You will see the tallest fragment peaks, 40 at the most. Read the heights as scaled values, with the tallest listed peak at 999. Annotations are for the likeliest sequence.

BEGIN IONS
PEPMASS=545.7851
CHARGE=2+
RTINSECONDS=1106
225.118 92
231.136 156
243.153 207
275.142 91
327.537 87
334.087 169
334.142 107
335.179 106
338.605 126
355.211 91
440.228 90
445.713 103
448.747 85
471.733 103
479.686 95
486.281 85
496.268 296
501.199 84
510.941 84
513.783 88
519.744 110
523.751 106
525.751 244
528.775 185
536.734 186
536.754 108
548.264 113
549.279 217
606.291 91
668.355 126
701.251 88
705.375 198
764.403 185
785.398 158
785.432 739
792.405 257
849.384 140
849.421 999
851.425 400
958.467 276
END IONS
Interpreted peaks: 849.421 y8, 792.405 y7, 549.279 y4, 705.375 y6, 785.398 b8-17
Peptide matches:
  LQGSGVM[Oxidation]LNR, probability 90%
Elemental formula: C44H79N15O15S; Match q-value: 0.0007; From protein: LPS-assembly protein LptD (lptD, A0A0H3CA88); Position in protein: 444-453; Order not fixed by the main ion series: L1-Q2, G5-V6, M7-R10

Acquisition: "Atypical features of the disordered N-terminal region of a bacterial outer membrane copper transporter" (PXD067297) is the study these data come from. The specimen is from Caulobacter vibrioides NA1000. Sample details: strain: NA1000; medium: PYE. The protease here was trypsin. Note that the instrument was timsTOF Pro.